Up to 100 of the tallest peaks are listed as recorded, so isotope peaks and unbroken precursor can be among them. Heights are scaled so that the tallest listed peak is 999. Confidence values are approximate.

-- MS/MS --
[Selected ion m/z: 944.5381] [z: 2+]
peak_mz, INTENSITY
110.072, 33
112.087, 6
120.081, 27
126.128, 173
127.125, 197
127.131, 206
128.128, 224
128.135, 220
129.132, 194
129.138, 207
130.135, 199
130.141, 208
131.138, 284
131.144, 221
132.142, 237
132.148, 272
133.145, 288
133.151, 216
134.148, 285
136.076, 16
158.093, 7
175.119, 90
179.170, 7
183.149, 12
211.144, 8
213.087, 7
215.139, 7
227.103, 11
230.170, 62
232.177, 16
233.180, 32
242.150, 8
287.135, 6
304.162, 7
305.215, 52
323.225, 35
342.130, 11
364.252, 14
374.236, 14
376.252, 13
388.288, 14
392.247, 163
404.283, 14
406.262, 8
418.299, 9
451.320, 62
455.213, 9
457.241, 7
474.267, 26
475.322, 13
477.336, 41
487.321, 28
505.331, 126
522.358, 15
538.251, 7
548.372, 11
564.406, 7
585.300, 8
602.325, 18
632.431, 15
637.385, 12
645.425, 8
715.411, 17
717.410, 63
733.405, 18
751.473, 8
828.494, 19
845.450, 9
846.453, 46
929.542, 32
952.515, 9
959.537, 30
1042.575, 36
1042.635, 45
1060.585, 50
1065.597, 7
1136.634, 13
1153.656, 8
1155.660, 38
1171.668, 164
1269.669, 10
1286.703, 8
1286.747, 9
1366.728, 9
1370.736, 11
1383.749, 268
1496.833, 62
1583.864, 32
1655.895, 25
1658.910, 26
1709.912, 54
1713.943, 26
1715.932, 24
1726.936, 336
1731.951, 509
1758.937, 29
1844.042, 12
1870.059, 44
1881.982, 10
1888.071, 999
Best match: (tmtpro)-SLPDEITLLQGLER
Confidence: near certain
Other possibilities: n/a
Molecular formula: C77[13C]7H143N19[15N]2O27
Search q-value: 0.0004
From protein: Leucine-rich repeat-containing protein 40 (LRRC40, A0A9F2WAL4)
Taxon: Python bivittatus
Matched peaks:
- 175.119: y1+
- 304.162: y2+
- 474.267: y4+
- 602.325: y5+
- 715.411: y6+
- 828.494: y7+
- 929.542: y8+
- 1042.635: y9+
- 1171.668: y10+
- 1286.703: y11+
- 1383.749: y12+
- 1496.833: y13+
- 392.247: b1+
- 505.331: b2+
- 717.410: b4+
- 846.453: b5+
- 959.537: b6+
- 1060.585: b7+
- 1286.747: b9+
- 158.093: y1-NH3+
- 287.135: y2-NH3+
- 457.241: y4-NH3+
- 585.300: y5-NH3+
- 1153.656: y10-H2O+
- 1269.669: y11-NH3+
- 1366.728: y12-NH3+
- 487.321: b2-H2O+
- 1042.575: b7-H2O+
- 1155.660: b8-H2O+
- 364.252: a1+
- 477.336: a2+
- 1888.071: p+
- 342.130: int. PDE
- 455.213: int. LPDE
- 112.087: R-NH3 immonium
- 305.215: cleaved tag
- 126.128: reporter ion
- 127.125: reporter ion
- 127.131: reporter ion
- 128.128: reporter ion
- 128.135: reporter ion
- 129.132: reporter ion
- 129.138: reporter ion
- 130.135: reporter ion
- 130.141: reporter ion
- 131.138: reporter ion
- 131.144: reporter ion
- 132.142: reporter ion
- 132.148: reporter ion
- 133.145: reporter ion
- 133.151: reporter ion
- 134.148: reporter ion

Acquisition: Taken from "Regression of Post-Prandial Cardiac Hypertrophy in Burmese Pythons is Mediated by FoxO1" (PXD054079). The origin of the sample is Python bivittatus. Recorded for this sample: material: heart ventricle tissue; mixed: pooled feeding timepoints (TMT multiplex). Protease used: trypsin. The measurements were made on Q Exactive HF-X. Fragment peaks have been charge-reduced to 1+ wherever their charge could be determined.